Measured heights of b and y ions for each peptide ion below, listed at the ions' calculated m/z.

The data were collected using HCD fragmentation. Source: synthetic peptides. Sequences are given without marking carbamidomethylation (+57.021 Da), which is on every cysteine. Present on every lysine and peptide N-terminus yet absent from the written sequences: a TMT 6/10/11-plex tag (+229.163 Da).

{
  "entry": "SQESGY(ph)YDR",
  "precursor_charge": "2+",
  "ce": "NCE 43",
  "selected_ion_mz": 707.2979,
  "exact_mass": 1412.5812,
  "productMz": [175.119, 290.146, 317.202, 445.261, 453.209, 574.303, 661.335, 718.357, 753.260, 840.292, 961.387, 969.335, 1239.477],
  "y": [999, 90, 230, 180, 50, 230, 140, 340, 60, 170, 130, 30, 120],
  "ann": ["y1", "y2", "b1", "b2", "y3", "b3", "b4", "b5", "y5", "y6", "b6", "y7", "b8"]
}

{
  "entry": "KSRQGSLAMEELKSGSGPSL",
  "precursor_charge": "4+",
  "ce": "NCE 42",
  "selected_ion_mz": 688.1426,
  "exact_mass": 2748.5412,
  "productMz": [132.102, 219.134, 316.187, 368.229, 373.208, 405.924, 415.784, 429.603, 473.283, 479.814, 508.324, 516.297, 537.821, 551.840, 559.312, 587.428, 608.382, 643.901, 709.421, 716.092, 745.103, 764.110, 773.942, 793.121, 812.128, 838.464, 895.006, 961.552, 1074.636],
  "y": [140, 220, 549, 40, 180, 100, 110, 290, 220, 40, 30, 280, 100, 160, 190, 100, 390, 999, 350, 370, 170, 230, 589, 250, 290, 549, 150, 130, 50],
  "ann": ["y1", "y2", "y3", "b6³⁺", "y4", "b7³⁺", "b3²⁺", "b8³⁺", "b9³⁺", "b4²⁺", "b5²⁺", "b10³⁺", "y9²⁺", "b6²⁺", "b11³⁺", "b1", "b7²⁺", "b8²⁺", "b9²⁺", "b13³⁺", "b14³⁺", "b15³⁺", "b10²⁺", "b16³⁺", "b17³⁺", "b11²⁺", "b12²⁺", "y8", "y9"]
}

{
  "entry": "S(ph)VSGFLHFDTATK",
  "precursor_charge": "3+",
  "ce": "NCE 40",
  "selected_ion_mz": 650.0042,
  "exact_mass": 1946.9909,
  "productMz": [376.276, 397.169, 477.323, 496.237, 519.255, 524.785, 548.361, 583.269, 592.789, 640.290, 649.408, 764.435, 787.359, 900.443, 911.504, 1048.562],
  "y": [819, 220, 909, 60, 260, 240, 679, 30, 40, 220, 919, 999, 769, 609, 789, 110],
  "ann": ["y1", "b1", "y2", "b2", "b7²⁺", "y7²⁺", "y3", "b3", "b8²⁺", "b4", "y4", "y5", "b5", "b6", "y6", "y7"]
}

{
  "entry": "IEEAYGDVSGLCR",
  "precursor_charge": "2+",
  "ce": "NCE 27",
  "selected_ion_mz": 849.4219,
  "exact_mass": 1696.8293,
  "productMz": [175.119, 335.150, 343.254, 472.297, 505.255, 592.287, 601.339, 672.377, 691.356, 806.383, 863.404, 892.461, 1007.488, 1026.467, 1097.504, 1106.557, 1193.589, 1226.547, 1250.610, 1355.590, 1363.694, 1523.725],
  "y": [190, 30, 360, 270, 50, 70, 270, 210, 999, 40, 170, 50, 849, 150, 250, 140, 60, 190, 110, 410, 100, 110],
  "ann": ["y1", "y2", "b1", "b2", "y4", "y5", "b3", "b4", "y6", "y7", "y8", "b6", "b7", "y9", "y10", "b8", "b9", "y11", "b10", "y12", "b11", "b12"]
}

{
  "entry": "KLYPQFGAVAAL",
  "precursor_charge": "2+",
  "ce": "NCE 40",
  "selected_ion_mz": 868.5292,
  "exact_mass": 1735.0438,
  "productMz": [132.102, 203.139, 587.428, 618.381, 646.892, 682.411, 700.512, 731.945, 863.576, 1088.687, 1235.755, 1292.777, 1363.814],
  "y": [50, 60, 250, 300, 999, 400, 190, 40, 250, 50, 10, 20, 20],
  "ann": ["y1", "y2", "b1", "b6²⁺", "b7²⁺", "b8²⁺", "b2", "b9²⁺", "b3", "b5", "b6", "b7", "b8"]
}

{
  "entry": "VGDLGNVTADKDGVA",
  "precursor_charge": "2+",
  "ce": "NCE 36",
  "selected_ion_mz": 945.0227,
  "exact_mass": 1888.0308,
  "productMz": [329.239, 386.260, 501.287, 614.371, 671.393, 718.430, 764.940, 785.435, 822.454, 833.457, 850.965, 884.504, 900.499, 904.494, 1005.541, 1171.616, 1275.674, 1388.758, 1560.807],
  "y": [354, 161, 999, 161, 129, 580, 129, 193, 741, 193, 226, 193, 354, 97, 129, 226, 161, 193, 129],
  "ann": ["b1", "b2", "b3", "b4", "b5", "y5", "b11²⁺", "b6", "b12²⁺", "y6", "b13²⁺", "b7", "b14²⁺", "y7", "y8", "b10", "y11", "y12", "y14"]
}

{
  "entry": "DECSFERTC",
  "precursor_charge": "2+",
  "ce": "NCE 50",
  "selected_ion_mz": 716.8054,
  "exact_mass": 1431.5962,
  "productMz": [179.048, 280.096, 345.197, 436.197, 474.240, 565.240, 634.270, 712.308, 721.302, 799.340, 868.371, 959.371, 997.413, 1088.414],
  "y": [859, 260, 999, 200, 579, 30, 430, 30, 360, 60, 90, 20, 60, 50],
  "ann": ["y1", "y2", "b1", "y3", "b2", "y4", "b3", "y5", "b4", "y6", "b5", "y7", "b6", "y8"]
}